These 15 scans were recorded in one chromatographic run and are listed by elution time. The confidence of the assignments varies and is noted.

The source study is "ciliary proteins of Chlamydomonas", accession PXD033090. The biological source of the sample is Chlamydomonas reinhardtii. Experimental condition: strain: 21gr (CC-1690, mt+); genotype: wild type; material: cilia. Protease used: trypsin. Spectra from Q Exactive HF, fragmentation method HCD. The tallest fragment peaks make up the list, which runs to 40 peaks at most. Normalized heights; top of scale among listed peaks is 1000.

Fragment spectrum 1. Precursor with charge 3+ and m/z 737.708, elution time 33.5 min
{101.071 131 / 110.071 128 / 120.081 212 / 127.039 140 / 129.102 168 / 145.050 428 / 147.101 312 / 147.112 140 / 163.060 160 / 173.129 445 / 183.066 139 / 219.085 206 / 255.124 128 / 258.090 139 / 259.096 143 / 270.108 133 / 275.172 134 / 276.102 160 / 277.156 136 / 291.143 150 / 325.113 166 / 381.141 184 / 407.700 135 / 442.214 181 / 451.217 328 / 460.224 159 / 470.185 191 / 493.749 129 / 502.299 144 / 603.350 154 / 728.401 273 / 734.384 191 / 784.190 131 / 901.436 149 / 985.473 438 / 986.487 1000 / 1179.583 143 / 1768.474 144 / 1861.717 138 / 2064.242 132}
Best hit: SIGHAHQTSISTQQMTNLQK via the M+1 peak
How sure: 90%
Alternative assignments: none
Molecular formula: C91H152N30O32S
Explained intensity: 29%
Protein's organism: Chlamydomonas reinhardtii
Peak identities: {"101.07": "imm Q", "110.07": "imm H", "129.10": "y1-H2O", "147.11": "y1", "173.13": "a2", "275.17": "y2", "407.70": "b8-H2O++", "451.22": "b9-H2O++", "460.22": "b9++", "502.30": "y4", "603.35": "y5", "734.38": "y6", "901.44": "b9-H2O"}

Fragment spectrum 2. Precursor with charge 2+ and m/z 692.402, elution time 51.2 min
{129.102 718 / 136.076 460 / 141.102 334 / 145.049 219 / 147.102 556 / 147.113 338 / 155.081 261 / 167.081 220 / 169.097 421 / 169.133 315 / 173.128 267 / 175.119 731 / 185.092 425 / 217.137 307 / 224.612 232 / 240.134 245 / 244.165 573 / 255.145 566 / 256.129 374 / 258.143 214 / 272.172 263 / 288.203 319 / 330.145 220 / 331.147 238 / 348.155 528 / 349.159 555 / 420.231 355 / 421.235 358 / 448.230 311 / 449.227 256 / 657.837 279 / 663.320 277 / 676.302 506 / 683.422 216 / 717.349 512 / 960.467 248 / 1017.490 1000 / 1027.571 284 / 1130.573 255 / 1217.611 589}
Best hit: KEVQQQIELLR
How sure: 65%
Alternative assignments: none of these [35%]
Peak identities: {"175.12": "y1", "240.13": "b2-H2O", "258.14": "b2", "288.20": "y2", "1027.57": "y8"}

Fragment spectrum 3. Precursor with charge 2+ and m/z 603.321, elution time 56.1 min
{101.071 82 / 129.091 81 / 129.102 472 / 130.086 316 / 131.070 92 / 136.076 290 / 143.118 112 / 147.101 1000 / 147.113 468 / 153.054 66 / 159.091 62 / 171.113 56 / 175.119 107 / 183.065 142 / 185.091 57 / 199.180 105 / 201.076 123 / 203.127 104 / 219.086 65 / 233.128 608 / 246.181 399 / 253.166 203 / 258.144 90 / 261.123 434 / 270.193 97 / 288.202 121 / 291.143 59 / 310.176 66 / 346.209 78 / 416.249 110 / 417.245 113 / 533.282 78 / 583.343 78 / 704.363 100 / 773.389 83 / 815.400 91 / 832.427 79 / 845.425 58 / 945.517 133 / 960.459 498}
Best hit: PYIQTWAAQK
How sure: 99%
Alternative assignments: none
Molecular formula: C57H84N14O15
Explained intensity: 45%
Protein's organism: Chlamydomonas reinhardtii
Peak identities: {"101.07": "imm Q", "129.10": "y1-H2O", "130.09": "y1-NH3", "136.08": "imm Y", "147.11": "y1", "159.09": "imm W", "233.13": "a2", "258.14": "y2-NH3", "261.12": "b2", "346.21": "y3", "417.25": "y4", "815.40": "y7-NH3", "832.43": "y7", "945.52": "y8"}

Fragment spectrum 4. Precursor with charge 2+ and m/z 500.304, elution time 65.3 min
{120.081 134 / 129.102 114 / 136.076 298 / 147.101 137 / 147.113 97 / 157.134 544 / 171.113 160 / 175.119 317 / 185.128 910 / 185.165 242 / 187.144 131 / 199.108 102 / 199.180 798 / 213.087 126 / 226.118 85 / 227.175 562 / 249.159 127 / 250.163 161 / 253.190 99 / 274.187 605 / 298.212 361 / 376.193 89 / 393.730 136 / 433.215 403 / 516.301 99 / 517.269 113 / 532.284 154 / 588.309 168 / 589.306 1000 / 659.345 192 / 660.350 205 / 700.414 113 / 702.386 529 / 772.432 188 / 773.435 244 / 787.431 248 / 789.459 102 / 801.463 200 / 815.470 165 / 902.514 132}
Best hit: LLLAAGADVR via the M+1 peak
How sure: 99%
Alternative assignments: none
Molecular formula: C44H79N13O13
Explained intensity: 35%
Protein's organism: Chlamydomonas reinhardtii
Peak identities: {"175.12": "y1", "199.18": "a2", "227.18": "b2", "274.19": "y2", "298.21": "internal-LLA", "517.27": "y5", "588.31": "y6", "659.35": "y7", "660.35": "y7 iso1", "772.43": "y8", "773.44": "y8 iso1"}

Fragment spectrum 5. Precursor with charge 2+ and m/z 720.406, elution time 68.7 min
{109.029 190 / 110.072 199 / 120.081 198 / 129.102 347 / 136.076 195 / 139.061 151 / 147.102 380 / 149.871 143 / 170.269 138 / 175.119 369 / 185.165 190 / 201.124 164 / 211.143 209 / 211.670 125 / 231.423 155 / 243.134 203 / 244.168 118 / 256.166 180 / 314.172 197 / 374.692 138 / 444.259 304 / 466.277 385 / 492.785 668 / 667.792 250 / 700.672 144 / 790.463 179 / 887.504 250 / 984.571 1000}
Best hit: AALEAPPPQVPPPR
How sure: 90%
Alternative assignments: none
Molecular formula: C66H106N18O18
Explained intensity: 52%
Protein's organism: Chlamydomonas reinhardtii
Peak identities: {"175.12": "y1", "243.13": "internal-LE", "256.17": "b3", "314.17": "internal-ALE", "444.26": "y8++", "466.28": "y4", "492.79": "y9++", "790.46": "y7", "887.50": "y8", "984.57": "y9"}

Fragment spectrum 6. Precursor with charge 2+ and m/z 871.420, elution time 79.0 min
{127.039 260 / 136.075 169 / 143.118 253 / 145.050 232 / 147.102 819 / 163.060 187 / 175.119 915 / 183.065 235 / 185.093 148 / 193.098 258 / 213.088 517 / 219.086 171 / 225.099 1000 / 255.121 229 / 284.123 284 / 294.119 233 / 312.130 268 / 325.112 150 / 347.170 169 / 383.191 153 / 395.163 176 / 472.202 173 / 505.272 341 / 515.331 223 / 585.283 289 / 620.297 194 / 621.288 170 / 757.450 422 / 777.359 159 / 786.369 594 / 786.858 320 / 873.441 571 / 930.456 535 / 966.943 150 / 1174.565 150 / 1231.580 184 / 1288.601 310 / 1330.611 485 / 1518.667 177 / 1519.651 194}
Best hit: AVPDAGGGWGPGVDAATSR via the M+1 peak
How sure: 90%
Alternative assignments: none
Molecular formula: C74H113N23O26
Explained intensity: 26%
Protein's organism: Chlamydomonas reinhardtii
Peak identities: {"143.12": "a2", "175.12": "y1", "284.12": "internal-PDA", "383.19": "b4", "505.27": "y5", "620.30": "y6", "873.44": "y9", "930.46": "y10"}

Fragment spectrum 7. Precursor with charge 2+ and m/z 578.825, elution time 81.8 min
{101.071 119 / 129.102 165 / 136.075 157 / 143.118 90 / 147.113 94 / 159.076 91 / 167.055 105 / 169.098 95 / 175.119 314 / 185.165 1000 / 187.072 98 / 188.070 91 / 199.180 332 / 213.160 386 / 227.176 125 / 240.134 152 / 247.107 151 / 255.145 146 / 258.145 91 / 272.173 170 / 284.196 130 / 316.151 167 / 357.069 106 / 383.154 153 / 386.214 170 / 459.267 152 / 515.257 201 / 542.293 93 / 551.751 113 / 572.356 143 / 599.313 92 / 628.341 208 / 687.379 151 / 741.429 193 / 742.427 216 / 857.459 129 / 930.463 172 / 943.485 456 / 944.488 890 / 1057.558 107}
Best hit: VLSDLLENPR via the M+1 peak
How sure: 99%
Alternative assignments: none
Molecular formula: C50H86N14O17
Explained intensity: 62%
Protein's organism: Chlamydomonas reinhardtii
Peak identities: {"175.12": "y1", "185.17": "a2", "199.18": "internal-LL-CO", "213.16": "b2", "227.18": "internal-LL", "255.15": "y2-NH3", "272.17": "y2", "316.15": "internal-LSD", "386.21": "y3", "515.26": "y4", "628.34": "y5", "741.43": "y6", "742.43": "y6 iso1", "943.49": "y8", "944.49": "y8 iso1"}

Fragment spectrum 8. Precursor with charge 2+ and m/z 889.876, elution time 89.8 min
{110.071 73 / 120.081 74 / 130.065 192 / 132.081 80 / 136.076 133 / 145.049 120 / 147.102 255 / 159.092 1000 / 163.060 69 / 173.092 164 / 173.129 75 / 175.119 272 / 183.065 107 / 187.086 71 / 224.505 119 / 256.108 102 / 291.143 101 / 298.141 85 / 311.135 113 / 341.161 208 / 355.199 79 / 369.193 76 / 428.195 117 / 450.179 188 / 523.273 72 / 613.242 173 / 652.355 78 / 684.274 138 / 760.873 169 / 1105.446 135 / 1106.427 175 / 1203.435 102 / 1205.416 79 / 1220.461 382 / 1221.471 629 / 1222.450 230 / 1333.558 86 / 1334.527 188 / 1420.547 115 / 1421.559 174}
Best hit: ATWSLN(deam)GNSYAYC(cam)DR
How sure: 70%
Alternative assignments: ATWSLNGN(deam)SYAYC(cam)DR [25%]
Positional isomers that this scan does not fully resolve.
Protein's organism: Chlamydomonas reinhardtii
Peak identities, assuming the first: {"136.08": "imm Y", "159.09": "imm W", "173.09": "b2", "175.12": "y1", "341.16": "b3-H2O", "428.20": "b4-H2O", "450.18": "y3", "613.24": "y4", "684.27": "y5", "1105.45": "y9", "1203.44": "y10-NH3", "1220.46": "y10", "1333.56": "y11"}

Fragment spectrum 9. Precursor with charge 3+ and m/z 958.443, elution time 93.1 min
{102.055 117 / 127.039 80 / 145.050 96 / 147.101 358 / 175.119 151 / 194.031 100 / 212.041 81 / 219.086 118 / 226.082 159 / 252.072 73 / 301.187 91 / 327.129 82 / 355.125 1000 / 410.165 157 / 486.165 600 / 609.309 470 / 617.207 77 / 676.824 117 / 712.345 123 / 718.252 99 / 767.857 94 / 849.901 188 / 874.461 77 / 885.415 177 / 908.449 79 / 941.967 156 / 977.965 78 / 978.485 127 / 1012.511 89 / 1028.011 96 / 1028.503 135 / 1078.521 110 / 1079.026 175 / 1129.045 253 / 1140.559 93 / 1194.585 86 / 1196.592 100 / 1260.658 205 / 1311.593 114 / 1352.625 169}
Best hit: AN(-nh3)GEMMTTTALAFQAPDEHHKPEHAR
How sure: 70%
Alternative assignments: none of these [30%]
Peak identities: {"102.06": "imm E", "175.12": "y1", "226.08": "b3", "327.13": "a4", "355.13": "b4", "486.17": "b5", "609.31": "y5", "617.21": "b6", "676.82": "y11++", "712.35": "y12++", "718.25": "b7", "767.86": "y13-NH3++", "849.90": "y14++", "874.46": "y7", "885.42": "y15++", "941.97": "y16++", "1028.01": "y18++", "1078.52": "y19++", "1079.03": "y19++ iso1", "1129.05": "y20++", "1140.56": "y9", "1194.59": "y21++", "1352.63": "y11"}

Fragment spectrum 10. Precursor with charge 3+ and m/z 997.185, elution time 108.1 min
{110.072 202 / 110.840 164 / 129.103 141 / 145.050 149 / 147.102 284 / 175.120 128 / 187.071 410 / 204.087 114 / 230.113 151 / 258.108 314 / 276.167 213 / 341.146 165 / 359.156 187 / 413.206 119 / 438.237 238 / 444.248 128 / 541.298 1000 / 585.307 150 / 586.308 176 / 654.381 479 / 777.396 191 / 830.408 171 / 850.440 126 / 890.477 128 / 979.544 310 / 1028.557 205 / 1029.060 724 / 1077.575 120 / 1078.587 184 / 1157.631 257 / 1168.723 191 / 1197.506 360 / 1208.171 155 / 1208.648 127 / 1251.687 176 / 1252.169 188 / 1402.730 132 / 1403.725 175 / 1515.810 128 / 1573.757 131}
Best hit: DAATQSTGTVPPRPAVTQ(deam)TEPLDLPPEAK via the M+1 peak
How sure: 50%
Alternative assignments: DAATQSTGTVPPRPAVTQTEPLDLPPEAK via the M+2 peak [40%]
The 1 Da shift has two readings: isotope or deamidation.
Peak identities, assuming the first: {"129.10": "y1-H2O", "187.07": "b2", "230.11": "a3", "258.11": "b3", "341.15": "b4-H2O", "359.16": "b4", "444.25": "y4", "541.30": "y5", "654.38": "y6", "979.54": "y9", "1029.06": "y19++", "1078.59": "y20++", "1157.63": "y22++"}

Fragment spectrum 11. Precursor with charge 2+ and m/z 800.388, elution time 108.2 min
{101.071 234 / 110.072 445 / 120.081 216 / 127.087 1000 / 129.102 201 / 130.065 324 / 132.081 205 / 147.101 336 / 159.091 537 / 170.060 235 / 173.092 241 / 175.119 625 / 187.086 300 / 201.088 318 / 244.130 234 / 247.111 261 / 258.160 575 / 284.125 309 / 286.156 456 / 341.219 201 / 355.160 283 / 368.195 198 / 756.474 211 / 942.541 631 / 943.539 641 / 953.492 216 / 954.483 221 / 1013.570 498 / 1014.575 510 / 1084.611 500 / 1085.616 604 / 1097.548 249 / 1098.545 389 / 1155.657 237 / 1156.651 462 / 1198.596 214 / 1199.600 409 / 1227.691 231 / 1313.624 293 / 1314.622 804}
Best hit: VWDTGSGYC(cam)LATLR via the M+1 peak
How sure: 90%
Alternative assignments: none
Molecular formula: C70H107N19O22S
Explained intensity: 32%
Protein's organism: Chlamydomonas reinhardtii
Peak identities: {"159.09": "imm W", "175.12": "y1", "258.16": "a2", "286.16": "b2", "953.49": "y8", "1097.55": "y10", "1098.55": "y10 iso1", "1198.60": "y11", "1199.60": "y11 iso1", "1313.62": "y12", "1314.62": "y12 iso1"}

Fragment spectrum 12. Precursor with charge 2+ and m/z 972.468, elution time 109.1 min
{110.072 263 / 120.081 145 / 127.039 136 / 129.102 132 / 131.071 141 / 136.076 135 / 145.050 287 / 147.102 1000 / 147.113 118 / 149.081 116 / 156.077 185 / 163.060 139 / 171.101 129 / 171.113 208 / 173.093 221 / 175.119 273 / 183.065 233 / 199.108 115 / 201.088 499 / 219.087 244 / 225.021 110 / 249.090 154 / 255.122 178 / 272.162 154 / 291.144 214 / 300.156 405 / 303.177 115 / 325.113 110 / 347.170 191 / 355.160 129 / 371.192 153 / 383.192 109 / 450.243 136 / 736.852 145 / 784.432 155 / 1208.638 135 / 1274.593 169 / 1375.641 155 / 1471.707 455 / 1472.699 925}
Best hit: AEVATPTSN(deam)C(cam)TFLTFQR
How sure: 85%
Alternative assignments: none of these [15%]
Molecular formula: C84H130N22O29S
Explained intensity: 39%
Protein's organism: Chlamydomonas reinhardtii
Peak identities: {"120.08": "imm F", "173.09": "a2", "175.12": "y1", "201.09": "b2", "272.16": "a3", "300.16": "b3", "303.18": "y2", "371.19": "b4", "450.24": "y3", "736.85": "y12++", "1274.59": "y10", "1375.64": "y11", "1472.70": "y12"}

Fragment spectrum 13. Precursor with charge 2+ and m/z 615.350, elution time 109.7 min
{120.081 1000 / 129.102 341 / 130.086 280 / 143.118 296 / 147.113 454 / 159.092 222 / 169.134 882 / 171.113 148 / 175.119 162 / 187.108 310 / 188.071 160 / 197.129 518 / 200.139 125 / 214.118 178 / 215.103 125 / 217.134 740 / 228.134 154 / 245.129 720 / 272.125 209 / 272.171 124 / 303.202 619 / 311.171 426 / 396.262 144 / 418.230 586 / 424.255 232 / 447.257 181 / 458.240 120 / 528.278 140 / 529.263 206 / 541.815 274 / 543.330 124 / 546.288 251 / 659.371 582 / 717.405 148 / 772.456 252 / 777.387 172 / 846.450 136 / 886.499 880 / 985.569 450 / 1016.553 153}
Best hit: FPVNILQN(deam)GVK
How sure: 99%
Alternative assignments: none
Molecular formula: C57H92N14O16
Explained intensity: 79%
Protein's organism: Chlamydomonas reinhardtii
Peak identities: {"120.08": "imm F", "129.10": "y1-H2O", "130.09": "y1-NH3", "147.11": "y1", "169.13": "internal-PV-CO", "197.13": "internal-PV", "200.14": "internal-NI-CO", "214.12": "internal-VN", "217.13": "a2", "228.13": "internal-NI", "245.13": "b2", "272.13": "internal-N(deam)GV", "303.20": "y3", "311.17": "internal-PVN", "418.23": "y4", "424.26": "internal-PVNI", "458.24": "b4", "529.26": "y5-NH3", "541.82": "y10++", "546.29": "y5", "659.37": "y6", "772.46": "y7", "886.50": "y8", "985.57": "y9"}

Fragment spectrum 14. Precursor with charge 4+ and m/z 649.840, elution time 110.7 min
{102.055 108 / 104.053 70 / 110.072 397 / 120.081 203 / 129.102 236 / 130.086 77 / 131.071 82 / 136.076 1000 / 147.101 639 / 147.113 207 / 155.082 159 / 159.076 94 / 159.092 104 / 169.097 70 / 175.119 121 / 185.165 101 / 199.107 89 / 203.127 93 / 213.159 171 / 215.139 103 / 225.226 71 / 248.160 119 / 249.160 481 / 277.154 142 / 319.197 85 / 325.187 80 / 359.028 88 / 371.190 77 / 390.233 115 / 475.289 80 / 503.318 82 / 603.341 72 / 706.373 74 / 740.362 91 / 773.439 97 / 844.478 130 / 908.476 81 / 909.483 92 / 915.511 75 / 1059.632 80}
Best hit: LYSANEDKDTVYHSGISLVIAATK via the M+1 peak
How sure: 90%
Alternative assignments: none
Molecular formula: C115H183N29O39
Explained intensity: 55%
Protein's organism: Chlamydomonas reinhardtii
Peak identities: {"102.06": "imm E", "110.07": "imm H", "129.10": "y1-H2O", "130.09": "y1-NH3", "136.08": "imm Y", "147.11": "y1", "159.08": "internal-SA", "185.17": "internal-LV-CO", "213.16": "internal-LV", "248.16": "y2", "249.16": "a2", "277.15": "b2", "319.20": "y3", "390.23": "y4", "503.32": "y5", "1059.63": "y11"}

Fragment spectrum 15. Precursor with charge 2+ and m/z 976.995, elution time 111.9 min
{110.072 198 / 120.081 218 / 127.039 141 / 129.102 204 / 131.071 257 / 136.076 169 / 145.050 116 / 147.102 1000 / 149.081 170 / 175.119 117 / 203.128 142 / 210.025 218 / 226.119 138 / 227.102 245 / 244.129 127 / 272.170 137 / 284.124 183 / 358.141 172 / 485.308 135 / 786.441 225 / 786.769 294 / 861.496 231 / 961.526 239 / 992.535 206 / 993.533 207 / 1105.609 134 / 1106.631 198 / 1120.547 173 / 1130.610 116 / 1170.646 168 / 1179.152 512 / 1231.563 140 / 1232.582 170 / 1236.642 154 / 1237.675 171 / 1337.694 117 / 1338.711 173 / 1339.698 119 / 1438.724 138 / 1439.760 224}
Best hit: VGPEMTTMLMGYRPLQK via the M+1 peak
How sure: 90%
Alternative assignments: none
Molecular formula: C85H142N22O24S3
Explained intensity: 19%
Protein's organism: Chlamydomonas reinhardtii
Peak identities: {"129.10": "a2", "136.08": "imm Y", "485.31": "y4", "861.50": "y7", "992.54": "y8", "993.53": "y8 iso1", "1105.61": "y9", "1236.64": "y10", "1337.69": "y11"}